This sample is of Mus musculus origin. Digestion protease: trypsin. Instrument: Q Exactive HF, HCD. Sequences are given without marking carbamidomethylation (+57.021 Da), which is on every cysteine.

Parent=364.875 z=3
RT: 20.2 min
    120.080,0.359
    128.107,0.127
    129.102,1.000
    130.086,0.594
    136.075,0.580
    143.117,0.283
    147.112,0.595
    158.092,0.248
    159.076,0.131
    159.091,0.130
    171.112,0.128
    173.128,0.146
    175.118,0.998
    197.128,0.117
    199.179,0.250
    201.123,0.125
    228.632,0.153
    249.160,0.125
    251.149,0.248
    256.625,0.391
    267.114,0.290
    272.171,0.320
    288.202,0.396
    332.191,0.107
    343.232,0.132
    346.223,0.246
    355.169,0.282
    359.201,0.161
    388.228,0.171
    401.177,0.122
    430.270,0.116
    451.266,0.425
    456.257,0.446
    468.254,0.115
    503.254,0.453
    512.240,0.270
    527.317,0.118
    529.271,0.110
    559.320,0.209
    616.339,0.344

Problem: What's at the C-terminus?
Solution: R, that is, arginine.

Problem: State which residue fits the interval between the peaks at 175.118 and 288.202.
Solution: The spacing of 113.084 matches leucine or isoleucine (L/I), whose residue mass is 113.084.

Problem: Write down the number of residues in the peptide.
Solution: It contains 8 residues.

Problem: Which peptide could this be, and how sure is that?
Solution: KREDIYIR (0.98)

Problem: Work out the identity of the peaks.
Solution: y1 at 175.12 | imm. Y at 136.08 | y3 at 451.27 | y2 at 288.20 | b4-NH3++ at 256.63 | b4-NH3 at 512.24 | y1-NH3 at 158.09 | precursor-NH3+++ at 359.20 | internal-RED at 401.18 | b4 at 529.27

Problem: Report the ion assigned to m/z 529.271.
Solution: The ion b4 accounts for m/z 529.271: the first 4 residues (KRED), charge 1+.

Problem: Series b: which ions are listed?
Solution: b4.

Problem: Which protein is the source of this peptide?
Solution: Dedicator of cytokinesis protein 5 (Dock5, B2RY04), residues 1235 to 1242.